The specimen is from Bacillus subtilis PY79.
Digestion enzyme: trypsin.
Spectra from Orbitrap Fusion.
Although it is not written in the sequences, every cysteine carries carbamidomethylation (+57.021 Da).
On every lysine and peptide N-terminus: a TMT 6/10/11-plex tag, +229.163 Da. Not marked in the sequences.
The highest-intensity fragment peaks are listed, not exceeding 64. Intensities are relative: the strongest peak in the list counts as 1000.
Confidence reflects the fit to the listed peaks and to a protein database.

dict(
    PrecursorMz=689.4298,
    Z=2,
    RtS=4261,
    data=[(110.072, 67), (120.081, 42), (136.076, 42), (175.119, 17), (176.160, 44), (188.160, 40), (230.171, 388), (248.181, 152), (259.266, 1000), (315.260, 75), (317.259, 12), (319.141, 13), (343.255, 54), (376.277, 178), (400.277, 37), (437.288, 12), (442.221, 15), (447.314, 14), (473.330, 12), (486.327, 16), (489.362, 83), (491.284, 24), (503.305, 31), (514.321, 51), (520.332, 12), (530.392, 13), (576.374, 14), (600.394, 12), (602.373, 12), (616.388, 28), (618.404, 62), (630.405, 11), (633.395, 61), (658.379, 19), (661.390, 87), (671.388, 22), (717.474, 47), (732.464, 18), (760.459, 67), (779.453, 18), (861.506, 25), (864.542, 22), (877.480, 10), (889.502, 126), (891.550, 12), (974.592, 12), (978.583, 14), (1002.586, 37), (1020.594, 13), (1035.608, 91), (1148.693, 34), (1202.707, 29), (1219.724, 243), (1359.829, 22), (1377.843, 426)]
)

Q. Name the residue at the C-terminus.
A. Lysine (K).

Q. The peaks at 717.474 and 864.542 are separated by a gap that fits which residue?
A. Difference 147.068, in line with phenylalanine (F) (residue mass 147.068).

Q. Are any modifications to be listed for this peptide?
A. No modification to report.

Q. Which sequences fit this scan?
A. IGNFVEIK - secure

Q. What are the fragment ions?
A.
| m/z | ion |
|---|---|
| 120.08 | F immonium |
| 230.17 | whole tag |
| 315.26 | a1 |
| 319.14 | GNF internal |
| 343.26 | b1 |
| 376.28 | y1 |
| 400.28 | b2 |
| 486.33 | a3 |
| 489.36 | y2 |
| 514.32 | b3 |
| 600.39 | y3-H2O |
| 618.40 | y3 |
| 633.40 | a4 |
| 661.39 | b4 |
| 717.47 | y4 |
| 732.46 | a5 |
| 760.46 | b5 |
| 861.51 | a6 |
| 864.54 | y5 |
| 889.50 | b6 |
| 974.59 | a7 |
| 978.58 | y6 |
| 1002.59 | b7 |
| 1035.61 | y7 |

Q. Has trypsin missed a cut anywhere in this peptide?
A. Count: 0.

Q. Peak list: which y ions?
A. y1, y2, y3, y4, y5, y6 and y7.